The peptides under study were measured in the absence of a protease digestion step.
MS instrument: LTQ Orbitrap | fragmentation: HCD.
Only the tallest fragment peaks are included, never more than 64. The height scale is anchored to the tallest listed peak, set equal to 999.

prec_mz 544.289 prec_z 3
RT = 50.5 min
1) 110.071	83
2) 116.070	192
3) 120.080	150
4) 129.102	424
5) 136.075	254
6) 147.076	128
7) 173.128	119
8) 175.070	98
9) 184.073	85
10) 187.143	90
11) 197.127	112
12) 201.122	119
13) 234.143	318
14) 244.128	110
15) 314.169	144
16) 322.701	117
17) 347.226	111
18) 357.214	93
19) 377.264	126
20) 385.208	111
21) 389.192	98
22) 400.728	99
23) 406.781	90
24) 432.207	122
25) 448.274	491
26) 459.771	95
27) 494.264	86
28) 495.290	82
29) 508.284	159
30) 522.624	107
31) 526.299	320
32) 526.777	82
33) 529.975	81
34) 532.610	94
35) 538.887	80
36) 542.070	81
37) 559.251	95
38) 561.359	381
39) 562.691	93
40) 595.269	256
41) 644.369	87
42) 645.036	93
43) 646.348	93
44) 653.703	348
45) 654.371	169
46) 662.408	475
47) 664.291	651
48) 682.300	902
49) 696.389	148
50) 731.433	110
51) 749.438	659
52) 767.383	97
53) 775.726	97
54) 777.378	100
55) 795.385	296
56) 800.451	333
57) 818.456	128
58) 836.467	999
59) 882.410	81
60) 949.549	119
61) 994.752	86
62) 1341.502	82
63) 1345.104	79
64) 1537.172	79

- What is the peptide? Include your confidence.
  KDSTYSLSSTLTLSK
Match confidence: very high

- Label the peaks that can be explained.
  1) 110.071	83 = n/a
2) 116.070	192 = n/a
3) 120.080	150 = n/a
4) 129.102	424 = y1-H2O
5) 136.075	254 = imm Y
6) 147.076	128 = internal SS-CO
7) 173.128	119 = internal SL-CO
8) 175.070	98 = internal SS
9) 184.073	85 = n/a
10) 187.143	90 = n/a
11) 197.127	112 = n/a
12) 201.122	119 = internal SL
13) 234.143	318 = y2
14) 244.128	110 = b2
15) 314.169	144 = n/a
16) 322.701	117 = y6-H2O^2+
17) 347.226	111 = y3
18) 357.214	93 = n/a
19) 377.264	126 = n/a
20) 385.208	111 = n/a
21) 389.192	98 = b7-H2O^2+
22) 400.728	99 = n/a
23) 406.781	90 = n/a
24) 432.207	122 = b4
25) 448.274	491 = y4
26) 459.771	95 = n/a
27) 494.264	86 = n/a
28) 495.290	82 = n/a
29) 508.284	159 = n/a
30) 522.624	107 = n/a
31) 526.299	320 = n/a
32) 526.777	82 = n/a
33) 529.975	81 = n/a
34) 532.610	94 = n/a
35) 538.887	80 = n/a
36) 542.070	81 = n/a
37) 559.251	95 = n/a
38) 561.359	381 = y5
39) 562.691	93 = n/a
40) 595.269	256 = b5
41) 644.369	87 = n/a
42) 645.036	93 = n/a
43) 646.348	93 = n/a
44) 653.703	348 = n/a
45) 654.371	169 = n/a
46) 662.408	475 = y6
47) 664.291	651 = b6-H2O
48) 682.300	902 = b6
49) 696.389	148 = n/a
50) 731.433	110 = y7-H2O
51) 749.438	659 = y7
52) 767.383	97 = a7
53) 775.726	97 = n/a
54) 777.378	100 = b7-H2O
55) 795.385	296 = b7
56) 800.451	333 = n/a
57) 818.456	128 = y8-H2O
58) 836.467	999 = y8
59) 882.410	81 = b8
60) 949.549	119 = y9
61) 994.752	86 = n/a
62) 1341.502	82 = n/a
63) 1345.104	79 = n/a
64) 1537.172	79 = n/a

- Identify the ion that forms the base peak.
  Assignment for m/z 836.467: y8, i.e. the last 8 residues (SSTLTLSK), charge 1+.

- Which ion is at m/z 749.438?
  Identity of m/z 749.438: y7 - the last 7 residues (STLTLSK), charge 1+.